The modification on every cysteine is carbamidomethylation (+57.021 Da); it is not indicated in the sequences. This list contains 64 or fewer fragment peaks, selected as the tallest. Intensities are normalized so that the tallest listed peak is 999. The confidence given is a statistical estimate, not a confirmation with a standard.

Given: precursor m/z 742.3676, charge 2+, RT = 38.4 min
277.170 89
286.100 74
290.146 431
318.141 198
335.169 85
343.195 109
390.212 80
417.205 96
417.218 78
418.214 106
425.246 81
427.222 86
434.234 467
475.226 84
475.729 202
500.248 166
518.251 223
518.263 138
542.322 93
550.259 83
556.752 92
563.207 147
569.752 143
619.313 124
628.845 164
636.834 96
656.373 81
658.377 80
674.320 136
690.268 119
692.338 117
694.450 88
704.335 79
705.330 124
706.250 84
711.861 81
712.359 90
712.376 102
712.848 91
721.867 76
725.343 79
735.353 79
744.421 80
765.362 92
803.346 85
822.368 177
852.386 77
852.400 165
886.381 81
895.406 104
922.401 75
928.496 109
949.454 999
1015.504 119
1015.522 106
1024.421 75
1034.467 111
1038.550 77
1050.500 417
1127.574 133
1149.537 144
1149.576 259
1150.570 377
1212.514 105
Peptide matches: {"K[Carbamyl]YVTPSDFDQLK": "40%"}
Peaks accounted for:
ion	m/z
y6	765.362
y7	852.400
y8	949.454
y8^2	475.226
y9	1050.500
y10	1149.576
b2	335.169
b3	434.234
b2-NH3	318.141
b3-NH3	417.205
b4-NH3	518.263
int PSDFDQ	690.268

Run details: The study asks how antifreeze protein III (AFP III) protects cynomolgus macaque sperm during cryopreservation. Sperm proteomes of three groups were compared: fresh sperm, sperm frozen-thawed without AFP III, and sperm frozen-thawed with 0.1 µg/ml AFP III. Conditions of this sample: organism: Macaca fascicularis; material: sperm. The protease used was trypsin. These spectra were measured on timsTOF Pro.